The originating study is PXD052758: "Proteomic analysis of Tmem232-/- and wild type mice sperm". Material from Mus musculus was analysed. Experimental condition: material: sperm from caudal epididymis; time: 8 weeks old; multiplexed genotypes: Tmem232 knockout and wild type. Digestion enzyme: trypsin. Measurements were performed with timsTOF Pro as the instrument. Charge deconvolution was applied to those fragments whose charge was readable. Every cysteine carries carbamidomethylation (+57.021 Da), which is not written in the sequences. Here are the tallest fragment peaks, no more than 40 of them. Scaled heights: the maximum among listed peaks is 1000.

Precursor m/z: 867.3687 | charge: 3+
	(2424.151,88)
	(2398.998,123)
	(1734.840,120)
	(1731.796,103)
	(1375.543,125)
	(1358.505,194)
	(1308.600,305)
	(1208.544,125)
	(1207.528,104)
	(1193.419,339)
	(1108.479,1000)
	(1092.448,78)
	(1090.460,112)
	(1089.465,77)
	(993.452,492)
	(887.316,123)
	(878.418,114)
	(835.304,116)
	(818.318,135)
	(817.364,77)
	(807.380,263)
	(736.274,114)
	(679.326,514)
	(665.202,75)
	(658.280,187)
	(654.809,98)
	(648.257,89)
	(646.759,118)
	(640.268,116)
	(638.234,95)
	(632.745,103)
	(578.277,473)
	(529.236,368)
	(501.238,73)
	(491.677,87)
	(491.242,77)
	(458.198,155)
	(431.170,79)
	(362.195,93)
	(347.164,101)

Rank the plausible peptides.
NSAGQAECSCQVTVDDAQTSENTK (confidence 99%)

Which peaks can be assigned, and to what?
1108.479 y10; 679.326 y6; 993.452 y9; 578.277 y5; 529.236 b6; 1193.419 b11; 1308.600 y12; 807.380 y7; 658.280 b7; 458.198 b5; 818.318 b8; 1375.543 b13-18; 887.316 b9-18; 2398.998 y22; 640.268 b7-18; 878.418 y8; 1090.460 y10-18; 1207.528 y11; 654.809 y12^2; 491.242 y4; 501.238 a6

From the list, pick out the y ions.
y4, y5, y6, y7, y8, y9, y10, y11, y12 and y22.